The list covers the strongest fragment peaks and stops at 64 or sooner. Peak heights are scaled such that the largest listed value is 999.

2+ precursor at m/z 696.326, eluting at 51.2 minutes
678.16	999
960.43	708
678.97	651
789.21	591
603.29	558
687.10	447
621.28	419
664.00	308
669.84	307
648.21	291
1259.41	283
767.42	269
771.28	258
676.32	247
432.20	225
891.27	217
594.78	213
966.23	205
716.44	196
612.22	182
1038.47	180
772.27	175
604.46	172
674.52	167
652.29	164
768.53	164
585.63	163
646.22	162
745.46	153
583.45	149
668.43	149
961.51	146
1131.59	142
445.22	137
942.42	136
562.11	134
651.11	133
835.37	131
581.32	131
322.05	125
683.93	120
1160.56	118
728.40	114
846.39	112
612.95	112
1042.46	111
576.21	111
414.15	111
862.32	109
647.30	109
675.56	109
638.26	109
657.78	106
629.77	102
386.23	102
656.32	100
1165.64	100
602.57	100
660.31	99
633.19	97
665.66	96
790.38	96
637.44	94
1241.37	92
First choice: TNDTPM(+15.99)IGTLAGAN
Confidence: 98%
Calculated monoisotopic mass: 1390.6398 Da; Matched intensity: 38%; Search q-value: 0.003; Measured neutral mass: 1390.637 Da; Residues the ladder does not order: T1-T4, P5-M6, L10-A11, G12-A13
Peaks accounted for:
678.16	999 <?>
960.43	708 <y10>
678.97	651 <?>
789.21	591 <b7>
603.29	558 <y7>
687.10	447 <p-H2O++>
621.28	419 <?>
664.00	308 <?>
669.84	307 <?>
648.21	291 <a6>
1259.41	283 <b13>
767.42	269 <?>
771.28	258 <b7-H2O>
676.32	247 <b6>
432.20	225 <b4>
891.27	217 <?>
594.78	213 <?>
966.23	205 <?>
716.44	196 <y8>
612.22	182 <?>
1038.47	180 <?>
772.27	175 <?>
604.46	172 <y7 M+1>
674.52	167 <?>
652.29	164 <?>
768.53	164 <?>
585.63	163 <?>
646.22	162 <?>
745.46	153 <?>
583.45	149 <?>
668.43	149 <?>
961.51	146 <y10 M+1>
1131.59	142 <b11>
445.22	137 <y5>
942.42	136 <y10-H2O>
562.11	134 <?>
651.11	133 <?>
835.37	131 <?>
581.32	131 <?>
322.05	125 <?>
683.93	120 <?>
1160.56	118 <?>
728.40	114 <?>
846.39	112 <b8>
612.95	112 <?>
1042.46	111 <b10-H2O>
576.21	111 <?>
414.15	111 <b4-H2O>
862.32	109 <?>
647.30	109 <?>
675.56	109 <?>
638.26	109 <?>
657.78	106 <?>
629.77	102 <?>
386.23	102 <?>
656.32	100 <?>
1165.64	100 <?>
602.57	100 <?>
660.31	99 <?>
633.19	97 <?>
665.66	96 <?>
790.38	96 <b7 M+1>
637.44	94 <?>
1241.37	92 <?>

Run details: The digesting enzyme was trypsin. The fragmentation method was CID, and the measurements were made on LTQ Orbitrap Velos. MS2 resolution: low (0.5 m/z tolerance).